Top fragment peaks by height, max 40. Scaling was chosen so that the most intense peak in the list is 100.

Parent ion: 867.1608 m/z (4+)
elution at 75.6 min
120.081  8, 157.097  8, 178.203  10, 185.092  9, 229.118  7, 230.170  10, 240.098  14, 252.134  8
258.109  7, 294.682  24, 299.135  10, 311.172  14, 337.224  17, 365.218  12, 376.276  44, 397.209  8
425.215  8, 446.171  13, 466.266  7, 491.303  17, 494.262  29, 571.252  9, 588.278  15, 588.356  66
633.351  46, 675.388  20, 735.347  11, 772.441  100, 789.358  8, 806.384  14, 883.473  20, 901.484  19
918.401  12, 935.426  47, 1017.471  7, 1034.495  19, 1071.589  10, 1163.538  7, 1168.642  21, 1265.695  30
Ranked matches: {"NPVNYFAEVEQM[Oxidation]AFDPSNMPPGIEPSPDK[TMT6plex]": 0.55, "NPVNYFAEVEQMAFDPSNM[Oxidation]PPGIEPSPDK[TMT6plex]": 0.40}
Taxon: Mus musculus; Measured neutral mass: 3464.614 Da
Peak assignments for the leading candidate: Imm-F (120.081), int PS-CO (157.097), int PS (185.092), int EV (229.118), intact tag (230.170), int EQ-H2O (240.098), int PPG (252.134), int EQ (258.109), y3 2+ (294.682), int PSN (299.135), b3 (311.172), int PPGI (365.218), y1 (376.276), int PGIE (397.209), b4 (425.215), y2 (491.303), int PPGIE (494.262), b5-NH3 (571.252), b5 (588.278), y3 (588.356), y10 2+ (633.351), y4 (675.388), b6 (735.347), y5 (772.441), b7-NH3 (789.358), b7 (806.384), y6-H2O (883.473), y6 (901.484), b8-NH3 (918.401), b8 (935.426), b9-NH3 (1017.471), b9 (1034.495), y8 (1071.589), b10 (1163.538), y9 (1168.642), y10 (1265.695)

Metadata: The biological source of the sample is Mus musculus. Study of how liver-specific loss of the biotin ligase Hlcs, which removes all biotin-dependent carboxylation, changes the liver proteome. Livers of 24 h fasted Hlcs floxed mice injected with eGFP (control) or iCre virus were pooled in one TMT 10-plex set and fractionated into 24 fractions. Sample details: run type: fraction series; material: liver; genotype: Hlcs floxed; time: 24 h fasted; tmt mix: eGFP-injected control and iCre-injected Hlcs liver knockout; fraction: 17. Enzyme used for proteolysis: trypsin. Spectra from Orbitrap Fusion Lumos, fragmentation method HCD.